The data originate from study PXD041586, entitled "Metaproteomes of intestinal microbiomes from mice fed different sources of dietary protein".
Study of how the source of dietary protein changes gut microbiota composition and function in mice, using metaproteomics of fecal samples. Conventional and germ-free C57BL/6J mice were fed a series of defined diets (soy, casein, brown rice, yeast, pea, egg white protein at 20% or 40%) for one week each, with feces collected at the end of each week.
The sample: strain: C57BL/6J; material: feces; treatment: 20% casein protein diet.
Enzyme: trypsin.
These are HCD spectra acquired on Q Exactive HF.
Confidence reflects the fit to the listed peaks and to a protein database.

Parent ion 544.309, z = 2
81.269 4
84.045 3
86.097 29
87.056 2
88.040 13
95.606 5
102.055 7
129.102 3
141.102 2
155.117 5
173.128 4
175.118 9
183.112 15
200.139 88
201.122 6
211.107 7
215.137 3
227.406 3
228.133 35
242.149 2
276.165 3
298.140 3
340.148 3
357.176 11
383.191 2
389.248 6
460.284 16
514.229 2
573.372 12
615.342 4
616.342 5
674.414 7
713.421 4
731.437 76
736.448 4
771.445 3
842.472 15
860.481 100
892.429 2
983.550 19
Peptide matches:
- NLEGTIALTR: confident
PTMs: none | Chemical formula: C46H82N14O16 | From protein: Aminopeptidase NAALADL1 (Naaladl1, Q7M758) | Position in protein: 188-197
Matched peaks: y1 (175.12) | y2 (276.17) | y3 (389.25) | y4 (460.28) | y5 (573.37) | y6 (674.41) | y7 (731.44) | y8 (860.48) | b2 (228.13) | b3 (357.18) | y7-H2O (713.42) | y8-H2O (842.47) | b2-NH3 (211.11) | b3-NH3 (340.15) | a1 (87.06) | a2 (200.14) | int. TI (215.14) | imm E-H2O (84.05) | imm L/I (86.10) | imm E (102.06)